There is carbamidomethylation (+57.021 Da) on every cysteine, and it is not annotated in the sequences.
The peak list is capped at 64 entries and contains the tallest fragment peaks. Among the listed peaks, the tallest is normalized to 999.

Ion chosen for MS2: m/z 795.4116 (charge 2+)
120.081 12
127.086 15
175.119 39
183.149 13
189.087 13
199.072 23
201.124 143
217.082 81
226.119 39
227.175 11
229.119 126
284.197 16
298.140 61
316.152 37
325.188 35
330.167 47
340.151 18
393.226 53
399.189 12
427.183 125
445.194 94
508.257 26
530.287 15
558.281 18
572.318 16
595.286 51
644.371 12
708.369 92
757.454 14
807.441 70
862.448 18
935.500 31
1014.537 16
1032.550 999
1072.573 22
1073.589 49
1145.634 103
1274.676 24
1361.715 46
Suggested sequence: DISELPQVISDAFR
Estimated probability: 99%
Elemental formula: C70H112N18O24; Precursor mass error: -0.7 ppm; Share of listed intensity explained: 92%; Bond coverage: 11 of 13; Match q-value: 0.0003; Residues whose order the peaks leave open: D1-I2, A12-F13
Labelled peaks:
120.081 → imm(F)
175.119 → y1
189.087 → int SE-CO
199.072 → int SE-H2O
201.124 → a2
217.082 → int SE
226.119 → int PQ
229.119 → b2
298.140 → b3-H2O
316.152 → b3
325.188 → int PQV
330.167 → int ISE
393.226 → y3
427.183 → b4-H2O
445.194 → b4
508.257 → y4
530.287 → a5
558.281 → b5
595.286 → y5
708.369 → y6
807.441 → y7
935.500 → y8
1014.537 → y9-H2O
1032.550 → y9
1145.634 → y10
1274.676 → y11
1361.715 → y12

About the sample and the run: Sample from Enterobacter cloacae. Sample conditions: strain: ATCC 23355; material: cell lysate; extract: streptavidin enrichment of click-labelled proteins. Digestion of the proteins employed trypsin. What were the spectra measured on? Q Exactive Plus. Fragments with a clear isotope pattern were recalculated as singly charged ions.